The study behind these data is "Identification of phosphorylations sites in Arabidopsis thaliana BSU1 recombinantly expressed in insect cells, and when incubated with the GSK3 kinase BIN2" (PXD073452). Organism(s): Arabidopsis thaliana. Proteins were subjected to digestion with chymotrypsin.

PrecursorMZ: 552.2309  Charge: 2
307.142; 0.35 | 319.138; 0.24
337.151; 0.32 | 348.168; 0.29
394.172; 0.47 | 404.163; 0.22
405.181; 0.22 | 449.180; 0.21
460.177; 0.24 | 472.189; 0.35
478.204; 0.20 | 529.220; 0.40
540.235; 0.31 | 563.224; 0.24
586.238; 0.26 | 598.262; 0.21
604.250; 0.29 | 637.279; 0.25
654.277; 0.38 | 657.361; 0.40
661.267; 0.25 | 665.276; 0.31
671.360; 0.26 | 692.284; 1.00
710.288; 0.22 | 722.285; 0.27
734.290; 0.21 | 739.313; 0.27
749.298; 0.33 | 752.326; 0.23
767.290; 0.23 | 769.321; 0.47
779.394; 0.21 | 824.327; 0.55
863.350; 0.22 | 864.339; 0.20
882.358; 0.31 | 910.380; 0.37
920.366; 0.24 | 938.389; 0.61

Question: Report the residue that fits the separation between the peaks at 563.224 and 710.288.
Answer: Here the gap is 147.064, a match for phenylalanine (F) with its residue mass of 147.068.

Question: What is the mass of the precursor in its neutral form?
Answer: From (m/z − 1.00728) × 2 we get 1102.447 Da.

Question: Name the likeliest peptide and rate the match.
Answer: GGGYGGGGFGGGGF
ID confidence: very high
Could also be: n/a

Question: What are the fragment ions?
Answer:
319.14 y4-H2O
337.15 y4
394.17 y5
449.18 b6
563.22 b8
598.26 y7
692.28 b9-H2O
710.29 b9
749.30 b10-H2O
769.32 y10
824.33 b11
863.35 b12-H2O
910.38 a13
920.37 b13-H2O
938.39 b13

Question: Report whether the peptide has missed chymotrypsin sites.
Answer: missed=2; after Y4 and F9.

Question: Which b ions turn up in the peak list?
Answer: b6, b8, b9, b11 and b13.

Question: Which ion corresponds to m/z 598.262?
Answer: m/z 598.262 is y7: the last 7 residues (GFGGGGF), charge 1+.